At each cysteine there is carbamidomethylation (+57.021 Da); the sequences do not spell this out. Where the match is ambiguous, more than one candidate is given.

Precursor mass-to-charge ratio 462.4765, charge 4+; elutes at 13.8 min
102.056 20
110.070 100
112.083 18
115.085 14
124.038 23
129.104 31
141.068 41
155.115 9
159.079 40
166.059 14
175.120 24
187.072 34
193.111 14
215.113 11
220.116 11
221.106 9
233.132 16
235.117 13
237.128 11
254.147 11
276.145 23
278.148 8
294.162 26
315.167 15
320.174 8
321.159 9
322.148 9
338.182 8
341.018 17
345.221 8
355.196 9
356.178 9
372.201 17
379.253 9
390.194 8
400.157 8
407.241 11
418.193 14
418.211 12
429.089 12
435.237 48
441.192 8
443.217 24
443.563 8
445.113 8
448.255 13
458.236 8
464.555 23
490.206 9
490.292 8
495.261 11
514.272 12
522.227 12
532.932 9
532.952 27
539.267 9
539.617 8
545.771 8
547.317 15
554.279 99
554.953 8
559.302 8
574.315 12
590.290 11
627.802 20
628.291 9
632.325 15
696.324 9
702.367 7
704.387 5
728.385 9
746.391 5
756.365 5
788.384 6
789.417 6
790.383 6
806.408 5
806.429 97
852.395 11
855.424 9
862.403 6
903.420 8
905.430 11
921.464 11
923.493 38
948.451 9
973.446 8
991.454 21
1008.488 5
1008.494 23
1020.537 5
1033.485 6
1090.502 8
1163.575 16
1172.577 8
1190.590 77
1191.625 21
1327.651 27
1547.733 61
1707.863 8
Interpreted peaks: 110.070 = imm(H); 554.279 = y10(2+); 806.429 = y7; 1190.590 = y11-CH4SO; 1547.733 = y14; 435.237 = y3; 159.079 = a2; 187.072 = b2; 1327.651 = y12-CH4SO; 175.120 = y1; 464.555 = y12(3+); 991.454 = y9-NH3; 627.802 = y11(2+); 102.056 = imm(E); 372.201 = internal-GGTR; 418.211 = y3-NH3; 574.315 = y4-NH3; 407.241 = internal-LGVH; 921.464 = y8; 321.159 = y2-NH3; 696.324 = y12(2+); 320.174 = y2-H2O; 338.182 = y2; 441.192 = internal-GVHM[Oxidation]; 545.771 = y10-NH3(2+); 1008.488 = y9
Rank 1: GELGVHM[Oxidation]VSDGGTRPYR
Estimated confidence: secure
Modifications: oxidation on M7
Chemical formula: C77H123N25O26S
Calculated monoisotopic mass: 1845.8792 Da
Bond coverage: 11 of 16
Order not shown by the fragments: G1-E2, G4-V5, G11-R14

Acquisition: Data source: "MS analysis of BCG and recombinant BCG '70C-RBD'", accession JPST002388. Recorded for this sample: organism: Mycobacterium bovis BCG; medium: Sauton medium; extract: SDS-PAGE gel band, in-gel trypsin digest. The protease used was trypsin. Acquisition instrument: TripleTOF 5600.